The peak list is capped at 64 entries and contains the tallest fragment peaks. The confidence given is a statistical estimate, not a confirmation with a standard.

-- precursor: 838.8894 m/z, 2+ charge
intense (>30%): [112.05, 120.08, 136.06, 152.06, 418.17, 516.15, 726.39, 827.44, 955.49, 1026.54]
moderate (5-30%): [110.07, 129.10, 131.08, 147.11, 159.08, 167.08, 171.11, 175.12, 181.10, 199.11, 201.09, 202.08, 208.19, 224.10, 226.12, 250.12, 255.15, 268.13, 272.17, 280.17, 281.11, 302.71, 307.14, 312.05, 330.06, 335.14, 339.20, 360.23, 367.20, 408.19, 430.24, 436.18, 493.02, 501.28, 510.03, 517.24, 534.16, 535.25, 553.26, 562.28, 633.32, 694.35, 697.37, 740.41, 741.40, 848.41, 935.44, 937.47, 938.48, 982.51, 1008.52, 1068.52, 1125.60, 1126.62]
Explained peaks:
175.12 → y(1) +R
272.17 → y(2) +P
430.24 → y(4) +GT
501.28 → y(5) +A
726.39 → y(7) +PQ
827.44 → y(8) +T
955.49 → y(9) +Q
1026.54 → y(10) +A
1125.60 → y(11) +V
255.15 → y(2)-NH3
938.48 → y(9)-NH3
1008.52 → y(10)-H2O
534.16 → b(5)-H2O
553.26 → b(6)-H3PO4
159.08 → a(2)
What it could be: {"EGS(+79.97)PTVAQTPQAGTPR": "85%", "EGSPT(+79.97)VAQTPQAGTPR": "10%"}
Same sequence; the site is what is uncertain.
Theoretical neutral mass: 1675.7567 Da
Explained intensity: 33%
Bonds covered: 9 of 15
Protein: Telomere-associated protein Rif1 N-terminal domain-containing protein (NCU02789, Q7SD73)
Protein positions: 1232-1247
Taxon: Neurospora crassa
Measured neutral mass: 1675.764 Da
Order not shown by the fragments: E1-T5, P10-Q11, G13-T14

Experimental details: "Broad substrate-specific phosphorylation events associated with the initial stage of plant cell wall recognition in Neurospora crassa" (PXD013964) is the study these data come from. This sample is of Neurospora crassa origin. Conditions of this sample: strain: FGSC 2489; genotype: wild type; medium: Vogel's salts, pre-grown on 2% sucrose; treatment: D-glucose; dose: 2 mM; time: 2 minute; extract: IMAC phosphopeptide enrichment. Enzyme: trypsin. The mass spectrometer was Q Exactive.